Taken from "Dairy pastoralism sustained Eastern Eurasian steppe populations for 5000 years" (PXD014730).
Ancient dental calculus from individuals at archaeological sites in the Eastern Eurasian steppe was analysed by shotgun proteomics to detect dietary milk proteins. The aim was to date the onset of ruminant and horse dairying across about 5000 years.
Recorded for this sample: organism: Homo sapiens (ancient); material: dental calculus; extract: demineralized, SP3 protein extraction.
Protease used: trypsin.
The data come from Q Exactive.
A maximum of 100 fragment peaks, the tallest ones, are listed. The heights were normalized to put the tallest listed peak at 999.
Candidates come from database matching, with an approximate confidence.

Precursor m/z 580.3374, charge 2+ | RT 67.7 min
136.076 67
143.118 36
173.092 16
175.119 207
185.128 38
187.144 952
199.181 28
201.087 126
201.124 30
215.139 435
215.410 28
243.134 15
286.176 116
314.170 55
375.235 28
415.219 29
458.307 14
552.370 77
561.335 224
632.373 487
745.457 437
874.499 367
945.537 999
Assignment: TLAELASVVTR
Match probability: 0.99
Mods: none
Monoisotopic mass: 1158.6608 Da
Intensity explained: 95%
Labelled peaks:
- int. AE-CO, 173.092
- y1, 175.119
- int. LA, 185.128
- a2, 187.144
- int. AE, 201.087
- int. VT, 201.124
- b2, 215.139
- int. EL, 243.134
- b3, 286.176
- int. LAE, 314.170
- y3, 375.235
- b4, 415.219
- y5, 561.335
- y6, 632.373
- y7, 745.457
- y8, 874.499
- y9, 945.537